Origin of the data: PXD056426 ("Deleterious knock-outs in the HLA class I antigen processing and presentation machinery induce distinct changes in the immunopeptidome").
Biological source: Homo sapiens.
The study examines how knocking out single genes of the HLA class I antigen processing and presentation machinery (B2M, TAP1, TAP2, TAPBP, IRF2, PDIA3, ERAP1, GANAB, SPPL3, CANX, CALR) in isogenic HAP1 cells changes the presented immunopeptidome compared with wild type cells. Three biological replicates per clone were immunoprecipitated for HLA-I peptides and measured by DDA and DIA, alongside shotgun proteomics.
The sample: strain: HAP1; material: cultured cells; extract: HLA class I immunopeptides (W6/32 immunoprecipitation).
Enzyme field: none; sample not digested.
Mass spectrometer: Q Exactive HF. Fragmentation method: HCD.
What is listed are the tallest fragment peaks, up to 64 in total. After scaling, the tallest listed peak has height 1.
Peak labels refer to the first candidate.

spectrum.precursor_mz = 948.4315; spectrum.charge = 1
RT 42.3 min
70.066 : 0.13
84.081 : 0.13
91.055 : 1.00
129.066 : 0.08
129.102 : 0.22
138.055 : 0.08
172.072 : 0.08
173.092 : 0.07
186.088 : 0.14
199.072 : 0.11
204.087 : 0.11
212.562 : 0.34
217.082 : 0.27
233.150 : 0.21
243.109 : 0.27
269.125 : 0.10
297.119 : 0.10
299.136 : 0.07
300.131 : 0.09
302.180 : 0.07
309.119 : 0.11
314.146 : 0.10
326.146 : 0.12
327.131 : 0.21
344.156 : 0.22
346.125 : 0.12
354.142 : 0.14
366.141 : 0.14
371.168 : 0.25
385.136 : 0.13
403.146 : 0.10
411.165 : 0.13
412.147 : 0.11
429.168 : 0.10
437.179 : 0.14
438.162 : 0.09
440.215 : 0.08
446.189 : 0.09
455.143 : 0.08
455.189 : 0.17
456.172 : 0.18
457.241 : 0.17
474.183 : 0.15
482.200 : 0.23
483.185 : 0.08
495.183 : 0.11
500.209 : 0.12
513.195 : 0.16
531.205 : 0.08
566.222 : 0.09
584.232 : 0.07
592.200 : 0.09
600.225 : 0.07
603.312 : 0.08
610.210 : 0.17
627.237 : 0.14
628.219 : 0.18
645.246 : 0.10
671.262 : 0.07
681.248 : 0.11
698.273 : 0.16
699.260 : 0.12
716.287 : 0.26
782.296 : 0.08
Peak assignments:
233.15,y2 +TL
603.31,y7
217.08,b2 +SE
346.13,b3 +E
403.15,b4 +G
474.18,b5 +A
531.21,b6 +G
645.25,b7 +N
716.29,b8 +A
457.24,y5-H2O
456.17,b5-H2O
513.20,b6-H2O
627.24,b7-H2O
628.22,b7-NH3
698.27,b8-H2O
699.26,b8-NH3
446.19,a5
186.09,int GAG
243.11,int AGN
300.13,int GAGN
314.15,int AGNA
344.16,int GNAT
Ranking:
  SEEGAGNATL	very strong
Modifications: none
Chemical formula: C37H61N11O18
Theoretical neutral mass: 947.4196 Da
Bonds covered: 7 of 9
Neutral mass: 947.424 Da